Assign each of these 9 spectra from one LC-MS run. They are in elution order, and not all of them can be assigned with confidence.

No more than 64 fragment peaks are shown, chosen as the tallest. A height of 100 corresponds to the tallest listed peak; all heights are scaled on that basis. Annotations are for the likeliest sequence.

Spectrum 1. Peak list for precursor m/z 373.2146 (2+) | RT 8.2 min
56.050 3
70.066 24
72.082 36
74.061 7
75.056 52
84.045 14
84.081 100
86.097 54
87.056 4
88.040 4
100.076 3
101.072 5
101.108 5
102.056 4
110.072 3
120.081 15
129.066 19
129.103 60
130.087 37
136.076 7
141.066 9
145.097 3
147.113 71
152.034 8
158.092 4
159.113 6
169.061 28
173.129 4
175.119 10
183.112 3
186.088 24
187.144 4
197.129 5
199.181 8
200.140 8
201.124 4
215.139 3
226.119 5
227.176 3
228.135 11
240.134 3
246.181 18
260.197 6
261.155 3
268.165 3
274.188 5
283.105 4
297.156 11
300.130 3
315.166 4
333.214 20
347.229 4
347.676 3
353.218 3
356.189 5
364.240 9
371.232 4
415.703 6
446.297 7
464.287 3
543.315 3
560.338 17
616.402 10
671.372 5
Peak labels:
m/z 147.113: y1 +K
m/z 246.181: y2 +V
m/z 333.214: y3 +S
m/z 446.297: y4 +L
m/z 560.338: y5 +N
m/z 186.088: b2 +GQ
m/z 300.130: b3 +N
m/z 129.103: y1-H2O
m/z 130.087: y1-NH3
m/z 215.139: y4-NH3 2+
m/z 543.315: y5-NH3
m/z 671.372: y6-NH3
m/z 169.061: b2-NH3
m/z 283.105: b3-NH3
m/z 158.092: a2
m/z 297.156: int NLS-H2O
m/z 315.166: int NLS
m/z 72.082: immonium V
m/z 84.045: immonium Q-NH3
m/z 84.081: immonium K-NH3
m/z 86.097: immonium L/I
m/z 87.056: immonium N
m/z 101.072: immonium Q
m/z 101.108: immonium K
Top candidate: GQNLSVK
How sure: confident, 99%
Calculated mass: 744.4130 Da | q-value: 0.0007

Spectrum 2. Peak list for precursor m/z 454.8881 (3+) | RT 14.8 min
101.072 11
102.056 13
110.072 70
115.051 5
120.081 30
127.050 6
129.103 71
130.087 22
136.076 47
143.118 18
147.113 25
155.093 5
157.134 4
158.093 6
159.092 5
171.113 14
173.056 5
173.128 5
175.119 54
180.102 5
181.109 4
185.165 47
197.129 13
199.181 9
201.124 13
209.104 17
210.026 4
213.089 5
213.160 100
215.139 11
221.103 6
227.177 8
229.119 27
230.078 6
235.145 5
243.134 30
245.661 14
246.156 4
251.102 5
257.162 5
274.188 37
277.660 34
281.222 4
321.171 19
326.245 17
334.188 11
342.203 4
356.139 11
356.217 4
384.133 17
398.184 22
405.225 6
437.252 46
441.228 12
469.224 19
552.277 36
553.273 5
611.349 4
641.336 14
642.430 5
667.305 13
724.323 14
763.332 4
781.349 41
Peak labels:
m/z 175.119: y1 +R
m/z 274.188: y2 +V
m/z 437.252: y3 +Y
m/z 552.277: y4 +D
m/z 667.305: y5 +D
m/z 724.323: y6 +G
m/z 781.349: y7 +G
m/z 398.184: b3 +LM(ox)H
m/z 469.224: b4 +A
m/z 158.093: y1-NH3
m/z 257.162: y2-NH3
m/z 763.332: y7-H2O
m/z 197.129: b2-CH4SO
m/z 334.188: b3-CH4SO
m/z 405.225: b4-CH4SO
m/z 441.228: a4
m/z 230.078: int GGD
m/z 356.139: int M(ox)HA
m/z 110.072: immonium H
m/z 136.076: immonium Y
Top candidate: LM(ox)HAIGGDDYVR
How sure: confident, 99%
Calculated mass: 1361.6398 Da | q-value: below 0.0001

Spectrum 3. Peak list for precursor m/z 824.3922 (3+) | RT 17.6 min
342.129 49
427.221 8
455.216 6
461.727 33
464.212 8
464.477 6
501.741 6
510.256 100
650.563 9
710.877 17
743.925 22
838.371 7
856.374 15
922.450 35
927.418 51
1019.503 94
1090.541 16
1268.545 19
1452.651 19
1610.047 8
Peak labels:
m/z 922.450: y9
m/z 461.727: y9 2+
m/z 1019.503: y10 +P
m/z 510.256: y10 2+
m/z 1090.541: y11 +A
m/z 856.374: b8
m/z 927.418: b9 +A
m/z 464.212: b9 2+
m/z 1268.545: b12 +PED
m/z 1452.651: b14 +IA
m/z 501.741: y10-NH3 2+
m/z 838.371: b8-H2O
m/z 342.129: int PED
m/z 455.216: int PEDI
Top candidate: HSLSSESQAPEDIAPPGSSPHANR
How sure: fairly confident, 90%
Calculated mass: 2470.1473 Da | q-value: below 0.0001

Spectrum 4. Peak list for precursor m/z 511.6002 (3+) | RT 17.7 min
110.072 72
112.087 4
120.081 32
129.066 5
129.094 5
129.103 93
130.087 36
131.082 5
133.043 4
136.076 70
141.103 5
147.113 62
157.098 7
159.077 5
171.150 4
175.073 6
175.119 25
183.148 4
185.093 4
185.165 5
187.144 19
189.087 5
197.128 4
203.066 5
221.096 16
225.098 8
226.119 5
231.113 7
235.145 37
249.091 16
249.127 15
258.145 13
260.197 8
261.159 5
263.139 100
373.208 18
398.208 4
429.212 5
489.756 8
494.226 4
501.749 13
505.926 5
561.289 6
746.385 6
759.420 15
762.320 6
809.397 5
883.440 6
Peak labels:
m/z 147.113: y1 +K
m/z 131.082: y2 2+ +N
m/z 261.159: b2 +FL
m/z 129.103: y1-H2O
m/z 130.087: y1-NH3
m/z 505.926: precursor-NH3 3+
m/z 120.081: immonium F
m/z 136.076: immonium Y
Top candidate: FLTYLDMQFLNK
How sure: tentative, 50%
Could also be: MSHAATSALC(cam)RSIK - doubtful, 5%
More than one peptide fits the precursor and some of the fragments.

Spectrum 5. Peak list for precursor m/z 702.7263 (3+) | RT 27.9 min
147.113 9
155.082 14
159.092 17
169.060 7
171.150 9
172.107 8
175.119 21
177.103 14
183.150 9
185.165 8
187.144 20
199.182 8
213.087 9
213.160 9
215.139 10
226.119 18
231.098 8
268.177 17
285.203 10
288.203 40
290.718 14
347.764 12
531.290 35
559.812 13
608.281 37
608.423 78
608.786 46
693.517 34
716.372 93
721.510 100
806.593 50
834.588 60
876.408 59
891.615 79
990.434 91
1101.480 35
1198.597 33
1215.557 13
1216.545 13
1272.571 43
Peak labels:
m/z 175.119: y1 +R
m/z 288.203: y2 +L
m/z 531.290: y4 +NE
m/z 716.372: y6 +GQ
m/z 876.408: y7 +C(cam)
m/z 990.434: y8 +N
m/z 1215.557: y10 +PQ
m/z 608.281: y10 2+
m/z 1272.571: y11 +G
m/z 285.203: b2 +KR
m/z 608.423: b5 +PII
m/z 721.510: b6 +L
m/z 834.588: b7 +I
m/z 891.615: b8 +G
m/z 1101.480: y9-NH3
m/z 268.177: b2-NH3
m/z 693.517: a6
m/z 806.593: a7
m/z 155.082: int GP
m/z 226.119: int PQ
m/z 608.786: y10 2+ iso1
Top candidate: KRPIILIGPQNC(cam)GQNELR
How sure: confident, 99%
Calculated mass: 2105.1528 Da | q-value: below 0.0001

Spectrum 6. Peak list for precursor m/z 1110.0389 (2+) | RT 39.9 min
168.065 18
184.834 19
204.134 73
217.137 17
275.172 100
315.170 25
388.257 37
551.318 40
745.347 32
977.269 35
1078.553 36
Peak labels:
m/z 204.134: y2 +GK
m/z 275.172: y3 +A
m/z 388.257: y4 +I
m/z 551.318: y5 +Y
m/z 217.137: a2
Top candidate: IMKGEADAM(ox)SLDGGYLYIAGK
How sure: fairly confident, 85%
Could also be: IM(ox)KGEADAMSLDGGYLYIAGK - doubtful, 5%
The doubt is over which residue is modified.
Calculated mass: 2218.0650 Da | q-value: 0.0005

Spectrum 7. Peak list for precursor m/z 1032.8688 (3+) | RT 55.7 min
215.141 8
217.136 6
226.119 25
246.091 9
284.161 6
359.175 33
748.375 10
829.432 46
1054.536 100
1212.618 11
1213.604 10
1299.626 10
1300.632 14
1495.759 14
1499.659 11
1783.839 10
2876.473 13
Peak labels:
m/z 829.432: y7
m/z 1054.536: y9 +PQ
m/z 1212.618: y11 +GT
m/z 1299.626: y12 +S
m/z 1495.759: y14 +PV
m/z 748.375: y14 2+
m/z 359.175: b3 +IMN
m/z 217.136: a2
m/z 226.119: int PQ
m/z 246.091: int MN
m/z 284.161: int PVS
m/z 1300.632: y12 iso1
Top candidate: IMNMIEEIKTPISTPVSGTPQPSPMIER
How sure: tentative, 60%

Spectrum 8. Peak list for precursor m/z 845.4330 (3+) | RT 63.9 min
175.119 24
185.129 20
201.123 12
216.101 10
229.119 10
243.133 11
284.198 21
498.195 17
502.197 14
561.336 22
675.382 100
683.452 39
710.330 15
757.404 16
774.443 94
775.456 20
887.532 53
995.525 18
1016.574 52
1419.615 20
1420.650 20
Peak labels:
m/z 175.119: y1 +R
m/z 561.336: y5
m/z 675.382: y6 +N
m/z 774.443: y7 +V
m/z 887.532: y8 +L
m/z 1016.574: y9 +E
m/z 710.330: b13 2+
m/z 201.123: int VT
m/z 229.119: int LD
m/z 243.133: int EL
Top candidate: AVC(cam)GFHLGYLDGEVELVNSVVTR
How sure: fairly confident, 90%
Calculated mass: 2533.2635 Da | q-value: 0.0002

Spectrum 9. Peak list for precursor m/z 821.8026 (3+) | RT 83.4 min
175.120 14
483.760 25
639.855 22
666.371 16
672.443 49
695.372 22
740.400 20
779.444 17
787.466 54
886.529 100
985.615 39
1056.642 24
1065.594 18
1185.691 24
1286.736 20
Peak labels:
m/z 175.120: y1 +R
m/z 672.443: y6
m/z 787.466: y7 +D
m/z 886.529: y8 +V
m/z 985.615: y9 +V
m/z 1056.642: y10 +A
m/z 1185.691: y11 +E
m/z 1286.736: y12 +T
m/z 779.444: b7
m/z 639.855: b12 2+
m/z 695.372: b13-H2O 2+
Top candidate: TKVHAELADVLTEAVVDSILAIR
How sure: fairly confident, 90%
Calculated mass: 2462.3744 Da | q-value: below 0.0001

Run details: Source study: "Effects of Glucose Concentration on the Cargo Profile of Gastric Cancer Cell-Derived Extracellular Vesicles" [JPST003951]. Sample origin: Mus musculus. Sample details: strain: GAN-KP gastric cancer cells; material: extracellular vesicles from conditioned medium. Protein cleavage by trypsin. Instrument of acquisition: Q Exactive.